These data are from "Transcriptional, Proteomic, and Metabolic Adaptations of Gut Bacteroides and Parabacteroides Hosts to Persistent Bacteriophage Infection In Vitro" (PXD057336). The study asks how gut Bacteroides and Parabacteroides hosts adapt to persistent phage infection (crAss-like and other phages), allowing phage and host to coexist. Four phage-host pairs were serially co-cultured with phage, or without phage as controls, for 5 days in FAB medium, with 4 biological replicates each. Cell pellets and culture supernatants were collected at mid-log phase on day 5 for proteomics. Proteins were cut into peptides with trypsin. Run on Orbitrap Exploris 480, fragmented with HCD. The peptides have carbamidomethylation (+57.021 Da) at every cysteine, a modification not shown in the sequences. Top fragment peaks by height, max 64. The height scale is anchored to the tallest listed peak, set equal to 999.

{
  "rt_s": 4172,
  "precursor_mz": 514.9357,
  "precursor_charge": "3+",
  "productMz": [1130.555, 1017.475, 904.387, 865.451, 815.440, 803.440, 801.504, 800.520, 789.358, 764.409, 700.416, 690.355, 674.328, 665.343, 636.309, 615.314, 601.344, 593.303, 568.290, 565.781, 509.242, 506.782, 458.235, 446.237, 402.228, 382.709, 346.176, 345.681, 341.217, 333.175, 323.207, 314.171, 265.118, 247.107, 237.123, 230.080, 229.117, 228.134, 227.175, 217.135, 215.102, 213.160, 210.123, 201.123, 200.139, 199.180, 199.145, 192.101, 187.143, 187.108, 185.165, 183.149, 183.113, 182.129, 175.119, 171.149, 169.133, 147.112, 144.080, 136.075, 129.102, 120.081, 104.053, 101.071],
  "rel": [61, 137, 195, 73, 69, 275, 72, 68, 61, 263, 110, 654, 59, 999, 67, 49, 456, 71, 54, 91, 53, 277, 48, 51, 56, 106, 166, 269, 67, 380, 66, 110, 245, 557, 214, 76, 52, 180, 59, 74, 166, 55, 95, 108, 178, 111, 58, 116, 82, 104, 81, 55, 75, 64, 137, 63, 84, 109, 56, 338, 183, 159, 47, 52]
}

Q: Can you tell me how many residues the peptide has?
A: Residue count: 13.

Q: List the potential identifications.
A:
  VDVVLLDDAYQHR (prob. 99%)

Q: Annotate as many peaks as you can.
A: 175.119 (y1) | 674.328 (y5) | 789.358 (y6) | 904.387 (y7) | 1017.475 (y8) | 509.242 (y8²⁺) | 1130.555 (y9) | 565.781 (y9²⁺) | 615.314 (y10²⁺) | 215.102 (b2) | 314.171 (b3) | 187.108 (a2) | 101.071 (immonium Q) | 136.075 (immonium Y)
Likely also present: QVLPFGVDR/2 at m/z 515.79, with 228.134 (b2) | 341.217 (b3) | 446.237 (y4) | 593.303 (y5) | 690.355 (y6) | 803.440 (y7)